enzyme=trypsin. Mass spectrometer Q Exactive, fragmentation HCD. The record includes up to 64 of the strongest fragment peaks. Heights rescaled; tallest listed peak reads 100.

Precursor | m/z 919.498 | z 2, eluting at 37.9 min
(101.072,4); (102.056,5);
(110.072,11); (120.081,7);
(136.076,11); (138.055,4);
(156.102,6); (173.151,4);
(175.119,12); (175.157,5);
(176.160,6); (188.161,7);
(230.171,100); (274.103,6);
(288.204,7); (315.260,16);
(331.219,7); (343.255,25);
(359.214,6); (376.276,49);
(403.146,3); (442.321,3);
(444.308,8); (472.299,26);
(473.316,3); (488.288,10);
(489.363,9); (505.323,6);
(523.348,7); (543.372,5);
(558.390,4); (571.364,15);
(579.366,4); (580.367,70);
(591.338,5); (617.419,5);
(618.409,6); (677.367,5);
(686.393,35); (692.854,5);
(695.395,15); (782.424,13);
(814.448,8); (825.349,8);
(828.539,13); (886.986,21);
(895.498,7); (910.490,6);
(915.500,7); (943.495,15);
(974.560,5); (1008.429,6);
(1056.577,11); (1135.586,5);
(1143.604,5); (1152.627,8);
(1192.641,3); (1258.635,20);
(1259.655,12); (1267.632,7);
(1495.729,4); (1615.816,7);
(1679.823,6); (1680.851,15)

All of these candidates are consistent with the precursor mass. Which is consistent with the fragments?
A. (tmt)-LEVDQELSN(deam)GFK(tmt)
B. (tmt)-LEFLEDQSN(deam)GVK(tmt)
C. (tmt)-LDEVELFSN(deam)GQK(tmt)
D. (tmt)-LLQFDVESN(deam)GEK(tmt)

Choose A, (tmt)-LEVDQELSN(deam)GFK(tmt).

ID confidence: high
Annotated peaks: {"tag ion": 230.17, "y(3)": 580.37, "y(1)": 376.28, "b(4)": 686.39, "b(2)": 472.30, "b(1)": 343.26, "b(9)": 1258.64, "a(1)": 315.26, "y(4)": 695.40, "b(3)": 571.36, "b(6)": 943.50, "y(5)": 782.42, "b(7)": 1056.58, "b(5)": 814.45, "y(8)": 1152.63, "a(2)": 444.31, "imm. F": 120.08, "y(9)": 1267.63, "y(2)": 523.35, "y(6)": 895.50, "a(6)": 915.50, "parent-H2O(2+)": 910.49, "b(8)": 1143.60, "a(3)": 543.37, "imm. E": 102.06, "y(8)-NH3": 1135.59, "imm. Q": 101.07, "y(11)": 1495.73}